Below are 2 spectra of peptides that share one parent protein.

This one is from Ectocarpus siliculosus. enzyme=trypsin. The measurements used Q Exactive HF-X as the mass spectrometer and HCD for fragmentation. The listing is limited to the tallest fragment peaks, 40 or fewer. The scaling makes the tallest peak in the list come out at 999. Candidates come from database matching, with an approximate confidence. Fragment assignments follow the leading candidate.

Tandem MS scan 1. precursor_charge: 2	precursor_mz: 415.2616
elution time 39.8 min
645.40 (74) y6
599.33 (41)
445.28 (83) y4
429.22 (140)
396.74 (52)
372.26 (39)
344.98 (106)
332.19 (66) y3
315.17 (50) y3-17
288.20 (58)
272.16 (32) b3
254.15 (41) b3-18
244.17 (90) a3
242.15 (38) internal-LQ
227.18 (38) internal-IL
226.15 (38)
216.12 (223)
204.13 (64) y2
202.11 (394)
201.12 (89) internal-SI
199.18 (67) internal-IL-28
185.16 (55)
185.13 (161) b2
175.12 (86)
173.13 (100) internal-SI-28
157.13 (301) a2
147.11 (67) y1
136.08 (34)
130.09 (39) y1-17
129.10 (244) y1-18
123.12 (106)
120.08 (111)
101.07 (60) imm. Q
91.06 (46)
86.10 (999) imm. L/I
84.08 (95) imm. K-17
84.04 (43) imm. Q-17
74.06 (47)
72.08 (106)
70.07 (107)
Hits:
1. LASILQGK, 0.99

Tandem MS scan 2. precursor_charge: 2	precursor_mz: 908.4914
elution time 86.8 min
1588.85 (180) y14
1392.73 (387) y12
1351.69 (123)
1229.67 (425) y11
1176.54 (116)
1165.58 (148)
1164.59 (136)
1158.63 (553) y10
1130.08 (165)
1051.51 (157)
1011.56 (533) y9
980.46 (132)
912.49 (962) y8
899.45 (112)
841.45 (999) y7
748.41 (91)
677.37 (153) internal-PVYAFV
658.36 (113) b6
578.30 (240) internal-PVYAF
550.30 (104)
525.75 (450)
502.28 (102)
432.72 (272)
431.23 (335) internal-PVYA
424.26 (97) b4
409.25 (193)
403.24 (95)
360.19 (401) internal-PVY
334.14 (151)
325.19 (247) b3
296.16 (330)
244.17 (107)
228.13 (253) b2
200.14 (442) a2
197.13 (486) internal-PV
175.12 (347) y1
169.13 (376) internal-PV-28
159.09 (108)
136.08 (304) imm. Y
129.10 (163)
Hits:
1. NLPVYAFVAPLEQAQR, 0.99

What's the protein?
Alanine--tRNA ligase (ALARS, D7FPP9).

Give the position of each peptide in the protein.
LASILQGK (273-280), NLPVYAFVAPLEQAQR (698-713).

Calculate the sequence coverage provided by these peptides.
They cover 2% of the protein, 24 of its 992 residues.